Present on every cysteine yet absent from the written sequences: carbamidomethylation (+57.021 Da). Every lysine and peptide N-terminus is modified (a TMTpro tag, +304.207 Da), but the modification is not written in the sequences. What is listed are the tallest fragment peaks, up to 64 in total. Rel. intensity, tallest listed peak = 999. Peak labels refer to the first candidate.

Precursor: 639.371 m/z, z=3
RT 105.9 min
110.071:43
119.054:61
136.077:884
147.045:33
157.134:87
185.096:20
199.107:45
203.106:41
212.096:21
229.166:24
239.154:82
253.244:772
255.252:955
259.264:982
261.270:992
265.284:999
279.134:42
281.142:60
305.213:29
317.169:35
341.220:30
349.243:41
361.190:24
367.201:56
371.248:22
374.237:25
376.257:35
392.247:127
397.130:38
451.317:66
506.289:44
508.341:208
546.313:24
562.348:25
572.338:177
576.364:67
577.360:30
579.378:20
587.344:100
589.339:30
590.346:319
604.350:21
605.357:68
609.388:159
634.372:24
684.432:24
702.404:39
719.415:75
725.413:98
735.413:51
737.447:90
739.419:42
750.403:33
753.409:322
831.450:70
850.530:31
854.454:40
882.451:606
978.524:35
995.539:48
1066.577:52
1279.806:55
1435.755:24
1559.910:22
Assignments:
136.08 imm. Y
305.21 whole tag
392.25 b1
451.32 y1
508.34 y2
562.35 a3
572.34 b3-H2O
590.35 b3
609.39 y3
725.41 a4
737.45 y4
753.41 b4
850.53 y5
854.45 a5
882.45 b5
995.54 b6
1066.58 b7
Rank 1: SPTYELALQTGK (99%)
Modified residues: only the fixed ones
Monoisotopic mass: 1915.0912 Da
Explained intensity: 34%
Protein match: RNA helicase (LOC100766941, G3IG24)
Organism: Cricetulus griseus

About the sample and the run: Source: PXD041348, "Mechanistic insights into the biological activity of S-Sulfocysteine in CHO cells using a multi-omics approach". The sample is from Cricetulus griseus. Conditions of this sample: run type: fraction series; strain: CHO-K1 GS; material: cells; extract: tryptic peptides, high pH reversed-phase fraction; fraction: fraction 3. The enzyme used for digestion was trypsin. For these measurements the instrument was timsTOF Pro.